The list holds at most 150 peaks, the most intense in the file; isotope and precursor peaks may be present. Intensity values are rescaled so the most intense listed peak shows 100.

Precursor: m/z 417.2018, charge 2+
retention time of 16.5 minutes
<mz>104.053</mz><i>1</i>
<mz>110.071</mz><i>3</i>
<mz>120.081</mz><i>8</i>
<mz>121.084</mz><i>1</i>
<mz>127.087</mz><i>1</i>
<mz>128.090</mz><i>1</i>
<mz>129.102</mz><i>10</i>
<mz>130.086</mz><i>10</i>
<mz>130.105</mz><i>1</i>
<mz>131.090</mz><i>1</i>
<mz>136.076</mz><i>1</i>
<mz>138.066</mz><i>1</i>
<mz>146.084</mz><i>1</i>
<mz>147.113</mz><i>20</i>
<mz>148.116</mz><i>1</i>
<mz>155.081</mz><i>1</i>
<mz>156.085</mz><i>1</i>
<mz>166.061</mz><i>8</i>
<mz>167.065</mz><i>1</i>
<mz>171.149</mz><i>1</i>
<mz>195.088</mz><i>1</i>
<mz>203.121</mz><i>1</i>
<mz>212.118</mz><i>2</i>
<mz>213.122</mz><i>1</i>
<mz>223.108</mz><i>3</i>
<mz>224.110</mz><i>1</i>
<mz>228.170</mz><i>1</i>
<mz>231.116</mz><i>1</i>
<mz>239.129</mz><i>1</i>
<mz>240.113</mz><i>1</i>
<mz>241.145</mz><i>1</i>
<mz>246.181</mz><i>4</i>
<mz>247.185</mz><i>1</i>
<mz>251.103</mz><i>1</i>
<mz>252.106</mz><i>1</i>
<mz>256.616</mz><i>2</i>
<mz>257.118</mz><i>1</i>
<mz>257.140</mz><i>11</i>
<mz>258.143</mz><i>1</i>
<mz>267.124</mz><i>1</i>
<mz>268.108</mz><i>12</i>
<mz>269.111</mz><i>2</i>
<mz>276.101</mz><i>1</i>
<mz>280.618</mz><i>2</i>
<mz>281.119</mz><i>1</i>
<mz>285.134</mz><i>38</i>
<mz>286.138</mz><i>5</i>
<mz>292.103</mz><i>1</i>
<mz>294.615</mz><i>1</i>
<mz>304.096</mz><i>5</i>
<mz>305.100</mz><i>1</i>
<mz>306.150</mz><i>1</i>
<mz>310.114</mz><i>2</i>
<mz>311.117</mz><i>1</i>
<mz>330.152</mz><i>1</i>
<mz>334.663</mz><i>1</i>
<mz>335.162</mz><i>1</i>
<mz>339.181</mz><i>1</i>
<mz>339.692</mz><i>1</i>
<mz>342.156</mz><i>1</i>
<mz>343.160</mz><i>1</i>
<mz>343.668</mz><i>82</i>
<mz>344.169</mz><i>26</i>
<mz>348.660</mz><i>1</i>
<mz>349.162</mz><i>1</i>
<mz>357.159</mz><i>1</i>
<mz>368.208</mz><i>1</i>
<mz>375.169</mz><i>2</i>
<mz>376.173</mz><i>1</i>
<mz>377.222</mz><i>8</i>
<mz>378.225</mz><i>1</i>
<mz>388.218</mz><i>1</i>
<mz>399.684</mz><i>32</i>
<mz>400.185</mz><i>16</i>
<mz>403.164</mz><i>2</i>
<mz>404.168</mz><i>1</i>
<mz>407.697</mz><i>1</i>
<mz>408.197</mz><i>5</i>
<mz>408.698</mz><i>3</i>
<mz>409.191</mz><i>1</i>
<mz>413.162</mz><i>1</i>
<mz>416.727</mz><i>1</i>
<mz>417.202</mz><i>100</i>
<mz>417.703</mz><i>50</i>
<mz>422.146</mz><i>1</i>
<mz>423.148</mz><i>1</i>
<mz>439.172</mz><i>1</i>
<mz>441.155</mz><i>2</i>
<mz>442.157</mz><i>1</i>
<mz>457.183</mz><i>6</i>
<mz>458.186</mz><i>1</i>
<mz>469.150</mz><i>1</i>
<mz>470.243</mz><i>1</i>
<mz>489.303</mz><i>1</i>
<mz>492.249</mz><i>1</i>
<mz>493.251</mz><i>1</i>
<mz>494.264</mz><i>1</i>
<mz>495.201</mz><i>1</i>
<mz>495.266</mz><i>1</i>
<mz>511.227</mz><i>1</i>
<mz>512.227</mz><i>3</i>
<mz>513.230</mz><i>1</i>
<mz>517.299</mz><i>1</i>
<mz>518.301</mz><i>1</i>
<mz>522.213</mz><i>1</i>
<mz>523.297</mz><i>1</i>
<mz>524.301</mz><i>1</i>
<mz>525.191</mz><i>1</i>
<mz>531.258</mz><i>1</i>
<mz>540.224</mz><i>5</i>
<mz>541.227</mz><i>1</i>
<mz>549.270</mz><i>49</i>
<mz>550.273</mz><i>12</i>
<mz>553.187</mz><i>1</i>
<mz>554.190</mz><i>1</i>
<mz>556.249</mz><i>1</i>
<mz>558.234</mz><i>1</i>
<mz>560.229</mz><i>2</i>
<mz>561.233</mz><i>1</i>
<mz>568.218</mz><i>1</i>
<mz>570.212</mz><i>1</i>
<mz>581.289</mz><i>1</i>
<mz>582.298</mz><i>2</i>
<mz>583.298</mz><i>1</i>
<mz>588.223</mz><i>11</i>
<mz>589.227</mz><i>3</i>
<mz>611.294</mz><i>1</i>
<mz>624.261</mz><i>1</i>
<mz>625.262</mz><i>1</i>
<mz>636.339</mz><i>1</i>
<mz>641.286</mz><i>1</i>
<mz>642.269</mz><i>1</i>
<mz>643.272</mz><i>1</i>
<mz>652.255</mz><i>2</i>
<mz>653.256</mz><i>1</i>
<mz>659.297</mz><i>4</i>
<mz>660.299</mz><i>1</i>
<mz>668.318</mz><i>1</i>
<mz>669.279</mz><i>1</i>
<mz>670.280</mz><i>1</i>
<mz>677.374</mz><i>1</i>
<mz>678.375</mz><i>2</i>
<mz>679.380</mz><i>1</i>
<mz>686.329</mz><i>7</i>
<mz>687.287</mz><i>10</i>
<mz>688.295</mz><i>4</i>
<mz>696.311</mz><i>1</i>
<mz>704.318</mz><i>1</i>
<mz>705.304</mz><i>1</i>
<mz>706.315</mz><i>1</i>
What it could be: {"FHGDMVK": "confident"}
Modifications: none; Elemental formula: C37H56N10O10S; Calculated monoisotopic mass: 832.3902 Da; Precursor error: -1.3 ppm; Bond coverage: 6 of 6
Peak annotations: 147.113 y1 | 246.181 y2 | 377.222 y3 | 492.249 y4 | 549.270 y5 | 686.329 y6 | 343.668 y6++ | 285.134 b2 | 342.156 b3 | 457.183 b4 | 588.223 b5 | 294.615 b5++ | 687.287 b6 | 129.102 y1-H2O | 130.086 y1-NH3 | 228.170 y2-H2O | 531.258 y5-H2O | 668.318 y6-H2O | 334.663 y6-H2O++ | 267.124 b2-H2O | 439.172 b4-H2O | 570.212 b5-H2O | 669.279 b6-H2O | 257.140 a2 | 560.229 a5 | 659.297 a6 | 408.197 prec-H2O++ | 417.202 prec++ | 195.088 int(HG) | 203.121 int(MV-CO) | 231.116 int(MV) | 304.096 int(GDM) | 310.114 int(HGD) | 403.164 int(GDMV) | 441.155 int(HGDM) | 104.053 Imm-M | 110.071 Imm-H | 120.081 Imm-F | 121.084 Imm-F isotope | 130.105 y1-H2O isotope | 131.090 y1-NH3 isotope | 148.116 y1 isotope | 247.185 y2 isotope | 258.143 a2 isotope | 286.138 b2 isotope | 305.100 int(GDM) isotope | 311.117 int(HGD) isotope | 335.162 y6-H2O++ isotope | 343.160 b3 isotope | 344.169 y6++ isotope | 378.225 y3 isotope | 404.168 int(GDMV) isotope | 408.698 prec-H2O++ isotope | 417.703 prec++ isotope | 442.157 int(HGDM) isotope | 458.186 b4 isotope | 493.251 y4 isotope | 550.273 y5 isotope | 561.233 a5 isotope | 589.227 b5 isotope | 660.299 a6 isotope | 670.280 b6-H2O isotope | 688.295 b6 isotope

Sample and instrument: Conditions of this sample: run type: standard. Tandem mass spectra were obtained by HCD. Sample: chemically synthesised peptides.